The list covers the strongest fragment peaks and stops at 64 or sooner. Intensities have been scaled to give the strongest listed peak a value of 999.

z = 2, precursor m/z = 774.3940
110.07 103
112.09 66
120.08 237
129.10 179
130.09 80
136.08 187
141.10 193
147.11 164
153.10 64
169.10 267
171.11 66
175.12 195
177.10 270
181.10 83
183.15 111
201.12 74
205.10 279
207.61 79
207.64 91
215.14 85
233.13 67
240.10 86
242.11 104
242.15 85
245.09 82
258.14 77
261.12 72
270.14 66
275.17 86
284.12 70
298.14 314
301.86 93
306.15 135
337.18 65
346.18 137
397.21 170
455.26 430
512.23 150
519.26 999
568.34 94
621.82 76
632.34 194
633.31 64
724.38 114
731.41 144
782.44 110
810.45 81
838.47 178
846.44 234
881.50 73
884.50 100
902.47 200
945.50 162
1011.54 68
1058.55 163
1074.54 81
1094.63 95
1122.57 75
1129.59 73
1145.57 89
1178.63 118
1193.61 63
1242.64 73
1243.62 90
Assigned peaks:
  147.11 y1
  275.17 y2
  519.26 y4
  632.34 y5
  731.41 y6
  846.44 y7
  945.50 y8
  1074.54 y9
  1145.57 y10
  1242.64 y11
  621.82 y11 2+
  205.10 b2
  306.15 b3
  129.10 y1-H2O
  130.09 y1-NH3
  258.14 y2-NH3
  455.26 y4-CH4SO
  568.34 y5-CH4SO
  782.44 y7-CH4SO
  177.10 a2
  270.14 internal-TPA
  298.14 internal-PAE
  397.21 internal-PAEV
  512.23 internal-PAEVD
  120.08 imm(F)
Leading candidate: GFTPAEVDVLPM[Oxidation]QK (high)
Mods: oxidation on M12; Monoisotopic mass: 1546.7701 Da; Mass error: +2.1 ppm; Share of listed intensity explained: 55%; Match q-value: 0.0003

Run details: Proteolysis was carried out with trypsin. Fragmentation: HCD; instrument: Q Exactive.